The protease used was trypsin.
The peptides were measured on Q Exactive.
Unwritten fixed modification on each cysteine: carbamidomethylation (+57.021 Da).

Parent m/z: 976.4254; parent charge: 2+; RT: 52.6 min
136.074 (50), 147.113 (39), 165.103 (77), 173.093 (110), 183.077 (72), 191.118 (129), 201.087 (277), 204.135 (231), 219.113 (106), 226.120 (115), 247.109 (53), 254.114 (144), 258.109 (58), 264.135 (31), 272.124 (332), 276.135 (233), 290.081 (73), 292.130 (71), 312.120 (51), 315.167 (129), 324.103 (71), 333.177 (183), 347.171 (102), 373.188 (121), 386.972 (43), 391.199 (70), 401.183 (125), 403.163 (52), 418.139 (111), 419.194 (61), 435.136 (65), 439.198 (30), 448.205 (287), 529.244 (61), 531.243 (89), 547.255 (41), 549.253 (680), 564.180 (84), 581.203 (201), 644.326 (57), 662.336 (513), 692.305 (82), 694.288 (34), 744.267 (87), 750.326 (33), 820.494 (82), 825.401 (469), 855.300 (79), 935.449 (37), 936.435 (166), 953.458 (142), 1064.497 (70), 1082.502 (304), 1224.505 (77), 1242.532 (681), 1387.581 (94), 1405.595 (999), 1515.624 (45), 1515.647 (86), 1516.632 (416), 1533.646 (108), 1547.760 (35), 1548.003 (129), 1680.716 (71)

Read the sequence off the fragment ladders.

Given a precursor m/z of 976.4254 and a charge of 2+, the neutral mass equals 1950.836 Da.

y series (read from the C-terminus; start 19.018, water plus a proton):
y1 147.113: +128.095 = K
y2 204.135: +57.022 = G
y3 333.177: +129.042 = E
y4 448.205: +115.028 = D
y5 549.253: +101.048 = T
y6 662.336: +113.083 = L/I
y7 825.401: +163.065 = Y
y8 953.458: +128.057 = Q
y9 1082.502: +129.044 = E
y10 1242.532: +160.030 = C(+57.02)
y11 1405.595: +163.063 = Y
y12 1533.646: +128.051 = Q
y13 1680.716: +147.070 = F
Spacing between the final y ion and MH+: 271.13 = a gap that may be D + R (this step gives no order)

From a start of one proton (1.007), the b ions read from the N-terminal end:
b2 201.087: +200.080 = a gap that may be A + E (this step gives no order)
b3 272.124: +71.037 = A
b4 419.194: +147.070 = F
b5 547.255: +128.061 = Q

Reading, N- to C-terminus: [gap 200.080]AFQYCEQYLTDEGK (unresolved stretches are given as masses). L stands for leucine or isoleucine, which have the same mass.

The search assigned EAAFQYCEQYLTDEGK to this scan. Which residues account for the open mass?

- EA: calculated 200.080, observed 200.080
Peptide mass: 1950.831 Da (calculated).

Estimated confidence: 99%
Fragment assignments: 1405.595 y11; 1242.532 y10; 549.253 y5; 662.336 y6; 825.401 y7; 1516.632 y12-NH3; 272.124 b3; 1082.502 y9; 448.205 y4; 201.087 b2; 276.135 internal FQ; 204.135 y2; 581.203 internal QYCE; 333.177 y3; 936.435 y8-NH3; 254.114 b3-H2O; 953.458 y8; 191.118 internal AF-CO; 315.167 y3-H2O; 401.183 b4-H2O; 418.139 internal CEQ; 173.093 a2; 1533.646 y12; 219.113 internal AF; 347.171 internal AFQ; 1387.581 y11-H2O; 531.243 y5-H2O; 1515.647 y12-H2O; 692.305 b6-H2O; 290.081 internal CE; 183.077 b2-H2O; 1680.716 y13; 292.130 internal QY; 324.103 internal YC; 391.199 a4; 1064.497 y9-H2O; 419.194 b4; 529.244 b5-H2O; 258.109 internal EQ; 644.326 y6-H2O; 136.074 Imm-Y; 547.255 b5; 147.113 y1; 935.449 y8-H2O; 264.135 internal QY-CO; 439.198 internal FQY